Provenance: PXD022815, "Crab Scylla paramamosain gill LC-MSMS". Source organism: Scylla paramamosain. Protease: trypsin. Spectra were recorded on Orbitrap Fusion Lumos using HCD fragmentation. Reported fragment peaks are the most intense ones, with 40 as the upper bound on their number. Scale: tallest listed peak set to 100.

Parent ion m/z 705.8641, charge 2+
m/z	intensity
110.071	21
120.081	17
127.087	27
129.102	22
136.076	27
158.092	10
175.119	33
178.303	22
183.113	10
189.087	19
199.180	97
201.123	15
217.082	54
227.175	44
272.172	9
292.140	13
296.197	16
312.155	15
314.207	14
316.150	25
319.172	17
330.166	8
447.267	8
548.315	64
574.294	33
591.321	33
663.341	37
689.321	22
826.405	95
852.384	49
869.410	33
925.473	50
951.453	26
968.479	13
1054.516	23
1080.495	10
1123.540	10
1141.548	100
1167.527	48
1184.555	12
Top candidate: unidentified